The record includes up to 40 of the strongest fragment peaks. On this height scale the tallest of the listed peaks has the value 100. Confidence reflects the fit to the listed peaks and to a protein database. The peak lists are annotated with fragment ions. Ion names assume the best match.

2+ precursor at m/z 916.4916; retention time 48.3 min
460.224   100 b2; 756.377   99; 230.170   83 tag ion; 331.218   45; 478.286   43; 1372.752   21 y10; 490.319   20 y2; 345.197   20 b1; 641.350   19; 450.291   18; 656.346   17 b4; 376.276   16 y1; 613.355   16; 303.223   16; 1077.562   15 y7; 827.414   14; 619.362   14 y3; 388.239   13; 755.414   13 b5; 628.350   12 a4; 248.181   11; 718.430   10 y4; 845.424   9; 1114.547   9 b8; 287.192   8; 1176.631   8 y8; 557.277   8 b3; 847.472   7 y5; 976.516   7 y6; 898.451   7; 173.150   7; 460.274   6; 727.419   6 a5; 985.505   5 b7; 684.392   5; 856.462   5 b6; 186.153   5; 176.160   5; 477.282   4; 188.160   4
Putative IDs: {"(+229.16)-DDPVVTEEVENK(+229.16)": 0.99}
Molecular formula: C73[13C]8H132N16[15N]2O29; Calculated mass: 1830.9617 Da; Mass error: +3.8 ppm; Explained intensity: 53%; Bond coverage: 11 of 11; Neutral mass: 1830.969 Da; Order not fixed by the main ion series: none

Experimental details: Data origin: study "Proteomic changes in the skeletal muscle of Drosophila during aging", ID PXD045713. Sample from Drosophila melanogaster. Recorded for this sample: run type: fraction series; strain: w1118; material: thorax (skeletal muscle), male; mixed conditions: age 1 week and 8 weeks; fraction: 15. The digest was prepared with trypsin. The mass spectrometer used was Orbitrap Fusion, with HCD as the fragmentation method.